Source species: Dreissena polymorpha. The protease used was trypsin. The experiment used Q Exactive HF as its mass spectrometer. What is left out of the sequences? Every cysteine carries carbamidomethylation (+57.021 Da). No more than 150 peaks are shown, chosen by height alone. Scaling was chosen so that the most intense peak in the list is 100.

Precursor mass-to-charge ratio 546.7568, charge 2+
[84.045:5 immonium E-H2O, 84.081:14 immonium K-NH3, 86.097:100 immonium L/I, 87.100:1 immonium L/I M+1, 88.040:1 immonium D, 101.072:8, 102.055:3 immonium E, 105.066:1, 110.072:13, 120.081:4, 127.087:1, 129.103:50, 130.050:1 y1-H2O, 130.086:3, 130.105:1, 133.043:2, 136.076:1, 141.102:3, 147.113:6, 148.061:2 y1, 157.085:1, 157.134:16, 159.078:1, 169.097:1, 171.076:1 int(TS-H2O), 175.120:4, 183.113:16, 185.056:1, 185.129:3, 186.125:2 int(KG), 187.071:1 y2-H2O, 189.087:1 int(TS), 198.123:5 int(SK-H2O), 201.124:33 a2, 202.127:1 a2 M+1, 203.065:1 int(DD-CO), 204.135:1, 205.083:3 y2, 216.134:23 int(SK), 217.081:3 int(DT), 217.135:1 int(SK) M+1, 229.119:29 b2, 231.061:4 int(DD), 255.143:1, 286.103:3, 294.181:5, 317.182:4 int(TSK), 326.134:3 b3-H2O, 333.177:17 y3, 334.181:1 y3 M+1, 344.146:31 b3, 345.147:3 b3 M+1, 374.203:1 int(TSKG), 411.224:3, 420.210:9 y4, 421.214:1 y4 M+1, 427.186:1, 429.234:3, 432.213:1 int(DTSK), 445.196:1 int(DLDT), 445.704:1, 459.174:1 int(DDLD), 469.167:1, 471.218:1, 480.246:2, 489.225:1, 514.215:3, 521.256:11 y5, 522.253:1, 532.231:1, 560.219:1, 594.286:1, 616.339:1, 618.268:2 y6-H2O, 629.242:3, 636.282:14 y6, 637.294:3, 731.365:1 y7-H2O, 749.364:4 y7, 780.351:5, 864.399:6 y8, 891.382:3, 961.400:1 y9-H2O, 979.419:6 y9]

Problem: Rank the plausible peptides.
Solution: LDDLDTSKGE, 0.99

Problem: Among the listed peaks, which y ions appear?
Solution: y1, y2, y3, y4, y5, y6, y7, y8 and y9.

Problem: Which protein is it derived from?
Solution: Superoxide dismutase copper/zinc binding domain-containing protein (DPMN_117744, A0A9D4JL19), residues 63 to 72.

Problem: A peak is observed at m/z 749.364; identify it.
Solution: m/z 749.364 represents y7, namely the last 7 residues (LDTSKGE), charge 1+.